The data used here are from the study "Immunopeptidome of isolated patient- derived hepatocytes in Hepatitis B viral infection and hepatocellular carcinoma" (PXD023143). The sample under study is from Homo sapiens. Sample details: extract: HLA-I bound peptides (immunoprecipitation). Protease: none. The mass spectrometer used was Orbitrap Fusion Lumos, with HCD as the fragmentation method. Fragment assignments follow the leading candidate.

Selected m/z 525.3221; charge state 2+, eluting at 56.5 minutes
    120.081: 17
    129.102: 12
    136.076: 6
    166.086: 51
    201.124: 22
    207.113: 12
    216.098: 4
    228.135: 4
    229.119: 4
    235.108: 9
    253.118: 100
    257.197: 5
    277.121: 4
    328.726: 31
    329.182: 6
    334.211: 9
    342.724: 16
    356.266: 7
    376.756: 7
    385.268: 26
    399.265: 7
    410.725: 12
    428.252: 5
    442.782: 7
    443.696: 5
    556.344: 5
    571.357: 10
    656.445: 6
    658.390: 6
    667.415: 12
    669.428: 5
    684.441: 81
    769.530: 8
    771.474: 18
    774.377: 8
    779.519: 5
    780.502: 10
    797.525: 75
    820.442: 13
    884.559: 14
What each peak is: 166.086 y1, 253.118 y2, 257.197 b2, 356.266 b3, 571.357 b5, 684.441 b6, 342.724 b6 2+, 797.525 b7, 399.265 b7 2+, 884.559 b8, 442.782 b8 2+, 235.108 y2-H2O, 667.415 b6-NH3, 334.211 b6-NH3 2+, 779.519 b7-H2O, 780.502 b7-NH3, 656.445 a6, 769.530 a7, 201.124 internal VT, 216.098 internal TN, 228.135 internal NI, 329.182 internal TNI, 428.252 internal VTNI, 120.081 imm(F)
Proposed sequence: KKVTNIISF
Est. probability: 99%
PTMs: none | Calculated monoisotopic mass: 1048.6281 Da | Precursor error: +1.5 ppm | Cleavages seen: 6 of 8 | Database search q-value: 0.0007 | Source protein: Sorting nexin-29 (SNX29, Q8TEQ0) | Species: Homo sapiens | Neutral mass: 1048.630 Da | Order not shown by the fragments: T4-N5